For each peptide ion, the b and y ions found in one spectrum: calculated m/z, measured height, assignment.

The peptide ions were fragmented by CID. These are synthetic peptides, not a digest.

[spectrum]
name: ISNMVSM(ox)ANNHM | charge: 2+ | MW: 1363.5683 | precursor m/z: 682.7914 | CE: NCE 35
287.1172; 20 = y2
315.1663; 80 = b3
401.1602; 50 = y3
446.2068; 100 = b4
460.1917; 20 = y8++
515.2031; 160 = y4
525.7119; 30 = y9++
545.2752; 230 = b5
582.7334; 140 = y10++
586.2402; 230 = y5
608.2659; 160 = b11++
626.2494; 130 = y11++
632.3073; 50 = b6
733.2756; 140 = y6
779.3427; 70 = b7
820.3076; 999 = y7
850.3798; 50 = b8
919.3760; 380 = y8
964.4227; 30 = b9
1050.4165; 90 = y9
1078.4656; 10 = b10
1164.4595; 30 = y10
1251.4915; 10 = y11

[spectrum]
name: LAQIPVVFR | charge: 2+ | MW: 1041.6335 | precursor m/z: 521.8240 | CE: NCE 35
185.1284; 30 = b2
309.1921; 50 = y5++
313.1870; 320 = b3
322.1874; 50 = y2
421.2558; 250 = y3
426.2711; 360 = b4
429.7634; 280 = y7++
465.2820; 20 = y8++
617.3770; 999 = y5
721.4607; 20 = b7
730.4610; 180 = y6
858.5196; 80 = y7

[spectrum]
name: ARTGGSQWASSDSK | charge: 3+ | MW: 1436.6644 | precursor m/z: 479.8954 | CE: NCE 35
147.1128; 10 = y1
175.0895; 10 = y3++
228.1455; 20 = b2
234.1448; 60 = y2
265.6377; 60 = b6++
297.6401; 80 = y6++
329.6670; 500 = b7++
349.1718; 60 = y3
386.2146; 30 = b4
390.6798; 490 = y7++
422.7067; 819 = b8++
436.2038; 170 = y4
443.2361; 50 = b5
454.7090; 90 = y8++
458.2252; 999 = b9++
498.2251; 20 = y9++
501.7412; 170 = b10++
523.2358; 899 = y5
530.2681; 80 = b6
545.2573; 50 = b11++
594.2729; 689 = y6
602.7707; 130 = b12++
605.7704; 40 = y12++
646.2867; 40 = b13++
658.3267; 340 = b7
683.8209; 10 = y13++
780.3522; 430 = y7
844.4060; 40 = b8

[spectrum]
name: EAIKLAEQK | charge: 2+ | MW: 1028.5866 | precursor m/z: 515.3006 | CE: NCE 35
147.1128; 20 = y1
201.0870; 190 = b2
275.1714; 609 = y2
313.6972; 30 = b6++
314.1711; 90 = b3
358.7187; 200 = y6++
404.2140; 110 = y3
415.2607; 450 = y7++
442.2660; 250 = b4
450.7793; 330 = y8++
475.2511; 669 = y4
555.3501; 190 = b5
588.3351; 999 = y5
626.3872; 110 = b6
716.4301; 639 = y6
755.4298; 689 = b7
829.5142; 160 = y7
883.4883; 170 = b8
900.5513; 10 = y8

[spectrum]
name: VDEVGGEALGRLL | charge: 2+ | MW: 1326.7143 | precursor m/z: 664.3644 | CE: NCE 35
215.1026; 60 = b2
245.1860; 150 = y2
344.1452; 200 = b3
401.2871; 140 = y3
414.7505; 60 = y8++
443.2137; 150 = b4
458.3085; 699 = y4
492.7955; 100 = y10++
500.2351; 60 = b5
542.2751; 599 = b11++
557.2566; 90 = b6
571.3926; 260 = y5
598.8171; 999 = b12++
614.8303; 60 = y12++
642.4297; 350 = y6
686.2991; 80 = b7
757.3363; 150 = b8
771.4723; 130 = y7
828.4938; 230 = y8
870.4203; 330 = b9
885.5153; 639 = y9
927.4418; 80 = b10
984.5837; 190 = y10
1083.5430; 390 = b11
1113.6262; 30 = y11
1196.6270; 30 = b12

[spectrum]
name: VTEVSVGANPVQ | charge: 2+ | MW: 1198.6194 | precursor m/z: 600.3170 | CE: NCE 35
201.1234; 20 = b2
246.1448; 40 = y2
330.1660; 80 = b3
343.1976; 330 = y3
429.2344; 170 = b4
457.2405; 549 = y4
516.2664; 130 = b5
528.2776; 90 = y5
585.2991; 999 = y6
615.3348; 470 = b6
672.3563; 80 = b7
684.3675; 200 = y7
743.3934; 420 = b8
771.3995; 330 = y8
857.4363; 220 = b9
870.4680; 40 = y9
954.4891; 20 = b10
1053.5575; 509 = b11

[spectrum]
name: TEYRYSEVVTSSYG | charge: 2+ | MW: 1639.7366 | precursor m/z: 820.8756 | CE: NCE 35
239.1026; 40 = y2
326.1347; 50 = y3
394.1609; 20 = b3
413.1667; 70 = y4
514.2144; 350 = y5
514.7378; 50 = b8++
550.2620; 40 = b4
564.2720; 110 = b9++
613.2828; 270 = y6
614.7958; 160 = b10++
658.3119; 40 = b11++
701.8279; 80 = b12++
705.8304; 60 = y12++
712.3512; 140 = y7
713.3253; 60 = b5
783.3596; 200 = b13++
800.3574; 40 = b6
841.3938; 20 = y8
928.4258; 10 = y9
929.4000; 170 = b7
1028.4684; 579 = b8
1091.4891; 20 = y10
1127.5367; 999 = b9
1228.5845; 280 = b10
1315.6165; 170 = b11
1402.6486; 140 = b12
1410.6536; 20 = y12

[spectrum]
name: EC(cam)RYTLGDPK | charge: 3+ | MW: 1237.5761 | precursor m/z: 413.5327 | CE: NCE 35
147.1128; 10 = y1
244.1656; 549 = y2
265.1526; 20 = y5++
315.6765; 10 = y6++
416.2140; 20 = y4
475.2587; 10 = y8++
498.2162; 999 = b8++
529.2980; 120 = y5
630.3457; 10 = y6

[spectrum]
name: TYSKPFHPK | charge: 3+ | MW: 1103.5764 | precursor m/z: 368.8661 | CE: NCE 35
244.1656; 50 = y2
265.1183; 110 = b2
313.1765; 40 = y5++
362.6869; 10 = b6++
420.7400; 999 = y7++
431.2163; 20 = b7++
480.2453; 40 = b4
502.2716; 320 = y8++
625.3456; 170 = y5

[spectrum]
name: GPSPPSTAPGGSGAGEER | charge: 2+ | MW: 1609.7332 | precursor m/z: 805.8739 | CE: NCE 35
523.2511; 20 = b6
588.2680; 10 = y13++
618.2842; 10 = y6
624.2988; 30 = b7
636.7944; 10 = y14++
685.3207; 999 = y15++
695.3359; 100 = b8
705.3162; 10 = y7
728.8368; 90 = y16++
762.3376; 20 = y8
916.4119; 320 = y10
987.4490; 90 = y11
1088.4967; 40 = y12
1272.5815; 50 = y14
1369.6343; 20 = y15
1456.6663; 20 = y16

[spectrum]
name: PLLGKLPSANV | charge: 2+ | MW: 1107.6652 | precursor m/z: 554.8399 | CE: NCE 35
211.1441; 300 = b2
232.1292; 40 = y2
324.2282; 120 = b3
381.2496; 20 = b4
439.2789; 40 = b9++
449.7715; 20 = y9++
487.2511; 450 = y5
496.3004; 110 = b10++
506.3135; 20 = y10++
509.3446; 90 = b5
600.3351; 70 = y6
622.4286; 250 = b6
719.4814; 20 = b7
728.4301; 50 = y7
785.4516; 460 = y8
806.5134; 20 = b8
877.5505; 150 = b9
898.5356; 999 = y9
991.5935; 20 = b10
1011.6197; 80 = y10

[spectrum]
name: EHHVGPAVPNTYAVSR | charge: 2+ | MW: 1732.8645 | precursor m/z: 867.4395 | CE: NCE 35
267.1088; 22 = b2
404.1677; 109 = b3
503.2361; 130 = b4
503.7694; 11 = y9++
560.2576; 65 = b5
595.3198; 11 = y5
728.3475; 22 = b7
734.3888; 706 = y14++
802.9182; 239 = y15++
810.4105; 22 = y7
827.4158; 228 = b8
907.4632; 456 = y8
1006.5316; 65 = y9
1077.5687; 11 = y10
1174.6215; 348 = y11
1231.6429; 999 = y12
1330.7114; 261 = y13
1467.7703; 43 = y14
1472.7281; 11 = b14

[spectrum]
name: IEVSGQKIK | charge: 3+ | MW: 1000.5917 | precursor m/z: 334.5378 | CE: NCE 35
130.6021; 20 = y2++
147.1128; 30 = y1
243.1339; 250 = b2
260.1969; 10 = y2
287.1896; 20 = y5++
371.7083; 50 = b7++
380.2398; 999 = y7++
388.2918; 40 = y3
428.2504; 20 = b8++
444.7611; 699 = y8++
573.3719; 40 = y5
660.4039; 60 = y6